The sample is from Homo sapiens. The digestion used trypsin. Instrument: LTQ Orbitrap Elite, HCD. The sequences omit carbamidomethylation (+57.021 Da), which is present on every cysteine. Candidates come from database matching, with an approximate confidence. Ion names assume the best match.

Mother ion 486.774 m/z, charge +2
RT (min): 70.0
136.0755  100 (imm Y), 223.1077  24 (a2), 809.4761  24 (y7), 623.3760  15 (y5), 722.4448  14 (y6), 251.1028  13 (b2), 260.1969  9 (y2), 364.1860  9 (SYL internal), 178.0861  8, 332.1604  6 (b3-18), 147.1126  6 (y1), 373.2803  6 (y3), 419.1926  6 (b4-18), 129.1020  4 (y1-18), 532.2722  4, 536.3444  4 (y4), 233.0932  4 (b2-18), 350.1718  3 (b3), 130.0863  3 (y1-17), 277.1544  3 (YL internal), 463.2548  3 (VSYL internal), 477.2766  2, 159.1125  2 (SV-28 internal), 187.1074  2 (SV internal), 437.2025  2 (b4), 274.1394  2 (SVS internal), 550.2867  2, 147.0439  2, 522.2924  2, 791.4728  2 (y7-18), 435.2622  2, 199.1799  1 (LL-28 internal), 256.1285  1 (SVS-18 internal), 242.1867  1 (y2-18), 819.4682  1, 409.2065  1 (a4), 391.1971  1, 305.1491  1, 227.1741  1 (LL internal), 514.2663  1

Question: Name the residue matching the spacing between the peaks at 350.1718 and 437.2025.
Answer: The gap amounts to 87.0307; the matching residue is serine (S) at residue mass 87.0320.

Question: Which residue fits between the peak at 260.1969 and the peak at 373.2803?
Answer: Subtraction gives 113.0834, which matches the residue mass of leucine or isoleucine (L/I) (113.0841).

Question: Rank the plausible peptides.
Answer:
  YSVSYLLK (confidence 99%)

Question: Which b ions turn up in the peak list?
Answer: b2, b3 and b4.